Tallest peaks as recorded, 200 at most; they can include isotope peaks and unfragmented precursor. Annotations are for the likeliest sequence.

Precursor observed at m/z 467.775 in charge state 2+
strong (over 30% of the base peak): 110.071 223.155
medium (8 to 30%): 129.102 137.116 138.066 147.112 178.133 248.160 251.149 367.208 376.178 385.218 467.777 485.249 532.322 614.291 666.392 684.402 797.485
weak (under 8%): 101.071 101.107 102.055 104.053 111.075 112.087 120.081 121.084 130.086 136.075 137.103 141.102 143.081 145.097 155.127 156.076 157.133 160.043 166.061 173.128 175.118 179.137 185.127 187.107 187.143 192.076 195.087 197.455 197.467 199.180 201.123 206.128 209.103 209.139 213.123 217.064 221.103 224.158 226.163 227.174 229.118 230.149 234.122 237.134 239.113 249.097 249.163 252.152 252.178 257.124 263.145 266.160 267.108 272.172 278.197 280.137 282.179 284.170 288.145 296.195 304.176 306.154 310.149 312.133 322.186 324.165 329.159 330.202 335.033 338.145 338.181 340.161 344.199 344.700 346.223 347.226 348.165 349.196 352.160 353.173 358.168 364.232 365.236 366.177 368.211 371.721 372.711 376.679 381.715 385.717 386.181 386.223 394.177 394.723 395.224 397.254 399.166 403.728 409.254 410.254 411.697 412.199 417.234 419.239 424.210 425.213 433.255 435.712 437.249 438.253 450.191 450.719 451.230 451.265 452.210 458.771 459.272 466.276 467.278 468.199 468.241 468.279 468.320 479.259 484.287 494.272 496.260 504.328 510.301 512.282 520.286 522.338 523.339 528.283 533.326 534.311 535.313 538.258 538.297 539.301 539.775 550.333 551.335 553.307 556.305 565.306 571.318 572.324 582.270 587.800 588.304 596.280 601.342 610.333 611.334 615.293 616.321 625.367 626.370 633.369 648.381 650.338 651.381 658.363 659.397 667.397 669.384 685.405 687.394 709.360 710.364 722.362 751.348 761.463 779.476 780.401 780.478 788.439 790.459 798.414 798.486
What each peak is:
y1: 147.112
y2: 248.160
y3: 385.218
y4: 484.287
y5: 571.318
y6: 684.402
y7: 797.485
b2: 251.149
b3: 364.232
b4: 451.265
b5: 550.333
b6: 687.394
b6++: 344.199
b7: 788.439
b7++: 394.723
y1-H2O: 129.102
y1-NH3: 130.086
y2-H2O: 230.149
y3-H2O: 367.208
y4-H2O: 466.276
y5-H2O: 553.307
y6-H2O: 666.392
y7-H2O: 779.476
b3-H2O: 346.223
b4-H2O: 433.255
b5-H2O: 532.322
b6-H2O: 669.384
a2: 223.155
a5: 522.338
a6: 659.397
precursor-H2O++: 458.771
precursor++: 467.777
int. LS-CO: 173.128
int. SV: 187.107
int. IL-CO: 199.180
int. LS: 201.123
int. VH-CO: 209.139
int. HT-H2O: 221.103
int. IL: 227.174
int. VH: 237.134
int. HT: 239.113
int. SVH-H2O: 306.154
int. SVH: 324.165
int. VHT: 338.181
int. SVHT: 425.213
int. LSVH: 437.249
Imm-K: 101.107
Imm-H: 110.071
Imm-H isotope: 111.075
a2 isotope: 224.158
y2 isotope: 249.163
b2 isotope: 252.152
b6++ isotope: 344.700
b3-H2O isotope: 347.226
b3 isotope: 365.236
y3-H2O isotope: 368.211
y3 isotope: 386.223
b7++ isotope: 395.224
int. LSVH isotope: 438.253
precursor-H2O++ isotope: 459.272
precursor++ isotope: 468.279
a5 isotope: 523.339
b5-H2O isotope: 533.326
b5 isotope: 551.335
y5 isotope: 572.324
y6-H2O isotope: 667.397
y6 isotope: 685.405
y7-H2O isotope: 780.478
y7 isotope: 798.486
First choice: HILSVHTK
Confidence: low, 50%
Other contenders: HIISVHTK, low, 50%
The sequence fits with Ile and with Leu.

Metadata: The sample material stems from Homo sapiens. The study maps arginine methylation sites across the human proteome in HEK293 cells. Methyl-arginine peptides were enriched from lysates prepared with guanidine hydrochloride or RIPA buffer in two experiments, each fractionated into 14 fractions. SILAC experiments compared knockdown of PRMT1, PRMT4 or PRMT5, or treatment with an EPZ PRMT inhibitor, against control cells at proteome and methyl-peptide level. Conditions of this sample: strain: HEK293; material: cells; extract: total proteome; method: SILAC labelling; fraction: 01. The protease here was trypsin. MS2 fragmentation method: HCD.